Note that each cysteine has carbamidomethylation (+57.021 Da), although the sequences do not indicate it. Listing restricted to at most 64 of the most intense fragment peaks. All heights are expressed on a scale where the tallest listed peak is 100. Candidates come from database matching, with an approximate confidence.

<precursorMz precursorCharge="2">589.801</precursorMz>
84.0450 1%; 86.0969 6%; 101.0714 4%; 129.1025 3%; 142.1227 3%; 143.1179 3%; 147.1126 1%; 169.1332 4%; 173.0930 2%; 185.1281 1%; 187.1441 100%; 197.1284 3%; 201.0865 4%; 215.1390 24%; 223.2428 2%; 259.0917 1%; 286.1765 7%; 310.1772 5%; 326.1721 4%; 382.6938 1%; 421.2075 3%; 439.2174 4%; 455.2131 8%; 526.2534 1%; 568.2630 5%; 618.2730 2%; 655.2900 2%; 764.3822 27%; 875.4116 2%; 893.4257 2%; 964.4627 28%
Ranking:
1) TIAEPVEEYK (confident, 99%)
Modifications: none
Share of listed intensity explained: 92%
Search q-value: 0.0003
Residues the ladder does not order: T1-I2, P5-V6
Annotation: [(187.1441, "a2"), (964.4627, "y8"), (764.3822, "y6"), (215.1390, "b2"), (455.2131, "internal EPVE"), (286.1765, "b3"), (86.0969, "imm(L/I)"), (568.2630, "y4"), (310.1772, "y2"), (326.1721, "internal EPV"), (439.2174, "y3"), (201.0865, "internal AE"), (197.1284, "b2-H2O"), (129.1025, "y1-H2O"), (421.2075, "y3-H2O"), (875.4116, "y7-H2O"), (618.2730, "internal PVEEY"), (173.0930, "internal AE-CO"), (893.4257, "y7"), (259.0917, "internal EE"), (185.1281, "internal IA"), (147.1126, "y1"), (84.0450, "imm(E-H2O)"), (382.6938, "y6²⁺")]

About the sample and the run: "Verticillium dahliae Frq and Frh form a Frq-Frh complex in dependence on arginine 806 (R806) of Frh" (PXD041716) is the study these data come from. In terms of species, the sample is from Verticillium dahliae JR2. Conditions of this sample: strain: JR2; material: mycelium; medium: simulated xylem medium; time: 2 days; extract: GFP pull-down eluate. The peptides result from digestion with trypsin. Instrument used: Q Exactive HF. Note that fragments of known charge are reported as if singly charged.